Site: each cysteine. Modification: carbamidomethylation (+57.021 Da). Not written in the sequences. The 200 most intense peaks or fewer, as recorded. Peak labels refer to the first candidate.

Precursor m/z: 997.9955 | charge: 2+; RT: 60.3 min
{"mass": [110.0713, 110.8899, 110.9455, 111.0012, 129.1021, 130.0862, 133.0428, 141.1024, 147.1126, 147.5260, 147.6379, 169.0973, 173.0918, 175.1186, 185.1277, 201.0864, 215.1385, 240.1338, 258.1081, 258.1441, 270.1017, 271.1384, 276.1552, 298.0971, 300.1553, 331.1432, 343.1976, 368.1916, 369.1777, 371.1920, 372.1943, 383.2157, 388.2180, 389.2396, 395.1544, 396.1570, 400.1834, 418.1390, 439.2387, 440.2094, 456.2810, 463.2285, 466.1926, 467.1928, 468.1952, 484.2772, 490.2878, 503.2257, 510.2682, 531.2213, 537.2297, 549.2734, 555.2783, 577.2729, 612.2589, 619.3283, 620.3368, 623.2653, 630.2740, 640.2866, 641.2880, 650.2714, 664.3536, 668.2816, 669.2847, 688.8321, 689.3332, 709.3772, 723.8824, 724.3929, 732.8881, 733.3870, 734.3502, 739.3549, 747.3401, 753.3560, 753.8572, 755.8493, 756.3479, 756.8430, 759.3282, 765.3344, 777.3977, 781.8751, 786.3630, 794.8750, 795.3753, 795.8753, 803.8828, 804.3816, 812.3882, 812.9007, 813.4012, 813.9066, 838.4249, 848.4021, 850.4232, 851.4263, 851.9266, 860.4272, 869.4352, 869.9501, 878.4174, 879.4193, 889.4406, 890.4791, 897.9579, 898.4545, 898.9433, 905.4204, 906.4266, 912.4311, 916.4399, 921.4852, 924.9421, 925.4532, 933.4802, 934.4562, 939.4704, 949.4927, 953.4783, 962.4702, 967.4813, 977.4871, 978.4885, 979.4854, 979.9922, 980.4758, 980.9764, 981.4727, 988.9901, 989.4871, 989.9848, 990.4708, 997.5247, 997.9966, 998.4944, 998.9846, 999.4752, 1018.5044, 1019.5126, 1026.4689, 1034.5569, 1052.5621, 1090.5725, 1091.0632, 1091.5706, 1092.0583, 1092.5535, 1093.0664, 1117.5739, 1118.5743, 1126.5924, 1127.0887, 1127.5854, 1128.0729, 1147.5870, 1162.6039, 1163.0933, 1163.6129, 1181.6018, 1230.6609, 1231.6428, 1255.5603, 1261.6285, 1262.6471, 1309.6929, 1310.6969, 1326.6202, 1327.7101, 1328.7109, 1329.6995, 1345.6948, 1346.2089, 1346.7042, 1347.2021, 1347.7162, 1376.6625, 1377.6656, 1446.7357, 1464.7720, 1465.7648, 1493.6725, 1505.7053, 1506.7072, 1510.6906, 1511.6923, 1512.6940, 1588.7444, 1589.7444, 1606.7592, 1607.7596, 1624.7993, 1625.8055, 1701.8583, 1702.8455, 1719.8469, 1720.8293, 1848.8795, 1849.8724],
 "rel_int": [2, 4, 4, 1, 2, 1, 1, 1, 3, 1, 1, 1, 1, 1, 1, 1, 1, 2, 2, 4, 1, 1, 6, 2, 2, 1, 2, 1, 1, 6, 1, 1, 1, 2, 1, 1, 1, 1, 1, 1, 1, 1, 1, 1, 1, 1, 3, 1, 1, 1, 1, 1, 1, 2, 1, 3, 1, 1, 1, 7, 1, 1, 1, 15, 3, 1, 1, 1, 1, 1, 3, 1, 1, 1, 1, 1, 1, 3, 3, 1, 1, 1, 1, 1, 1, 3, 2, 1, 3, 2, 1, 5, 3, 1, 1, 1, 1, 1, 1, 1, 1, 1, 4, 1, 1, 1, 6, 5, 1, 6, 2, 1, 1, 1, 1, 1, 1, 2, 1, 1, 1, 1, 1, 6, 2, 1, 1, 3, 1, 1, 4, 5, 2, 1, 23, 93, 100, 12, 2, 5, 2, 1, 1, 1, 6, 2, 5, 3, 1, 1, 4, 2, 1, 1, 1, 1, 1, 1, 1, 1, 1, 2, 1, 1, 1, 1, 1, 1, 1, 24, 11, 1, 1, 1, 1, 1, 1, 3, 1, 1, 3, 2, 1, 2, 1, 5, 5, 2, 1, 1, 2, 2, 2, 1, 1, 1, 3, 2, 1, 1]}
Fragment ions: imm H at 110.0713; y1-H2O at 129.1021; y1-NH3 at 130.0862; imm C(cam) at 133.0428; y1 at 147.1126; a2 at 173.0918; b2 at 201.0864; int TI at 215.1385; b3 at 258.1081; y2-H2O at 258.1441; int CH-CO at 270.1017; y2 at 276.1552; int CH at 298.0971; int EGI at 300.1553; int GIC at 331.1432; a4 at 343.1976; b4 at 371.1920; b4 iso1 at 372.1943; y3 at 389.2396; int LGND at 400.1834; y4 at 490.2878; a5 at 503.2257; b5 at 531.2213; y5 at 619.3283; y5 iso1 at 620.3368; a6 at 640.2866; a6 iso1 at 641.2880; b6-H2O at 650.2714; y12++ at 664.3536; b6 at 668.2816; b6 iso1 at 669.2847; b13++ at 688.8321; b13++ iso1 at 689.3332; y13-H2O++ at 723.8824; y13++ at 732.8881; y13++ iso1 at 733.3870; y6 at 734.3502; b14++ at 753.3560; b14++ iso1 at 753.8572; b7 at 765.3344; b15-H2O++ at 794.8750; b15-H2O++ iso1 at 795.3753; b15-H2O++ iso2 at 795.8753; b15++ at 803.8828; b15++ iso1 at 804.3816; y14++ at 812.9007; y14++ iso1 at 813.4012; y14++ iso2 at 813.9066; y7 at 848.4021; a8 at 850.4232; a8 iso1 at 851.4263; b16++ at 860.4272; b8 at 878.4174; b8 iso1 at 879.4193; y16-NH3++ at 889.4406; y16++ at 897.9579; y16++ iso1 at 898.4545; y8 at 905.4204; y8 iso1 at 906.4266; b17++ at 924.9421; a9 at 949.4927; y17-H2O++ at 953.4783; y17++ at 962.4702; b9 at 977.4871; b9 iso1 at 978.4885; b9 iso2 at 979.4854; parent-H2O++ at 988.9901; parent-H2O++ iso1 at 989.4871; parent-H2O++ iso2 at 989.9848; parent++ at 997.9966; parent++ iso1 at 998.4944; y9 at 1018.5044; y9 iso1 at 1019.5126; b10 at 1090.5725; b10 iso1 at 1091.5706; y10 at 1117.5739; y10 iso1 at 1118.5743; b11 at 1147.5870; y11 at 1230.6609; b12 at 1261.6285; y12-H2O at 1309.6929; y12-H2O iso1 at 1310.6969; y12 at 1327.7101; y12 iso1 at 1328.7109; b13 at 1376.6625; b13 iso1 at 1377.6656; y13 at 1464.7720; y13 iso1 at 1465.7648; b14 at 1505.7053; b14 iso1 at 1506.7072; b15-H2O at 1588.7444; b15-H2O iso1 at 1589.7444; b15 at 1606.7592; b15 iso1 at 1607.7596; y14 at 1624.7993; y14 iso1 at 1625.8055; b16 at 1719.8469; b17 at 1848.8795; b17 iso1 at 1849.8724
Hits:
1) AEGICHPIVLGNDETIEK [near certain, 99%]
Modifications: only the fixed ones | Molecular formula: C85H139N23O30S | Precursor error: -0.7 ppm | Intensity explained: 77% | Bonds covered: 17 of 17 | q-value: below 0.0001 | Observed mass: 1993.976 Da | Residues the ladder does not order: none

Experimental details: Peptides were generated by digestion with trypsin. Acquisition: HCD on Orbitrap Exploris 480.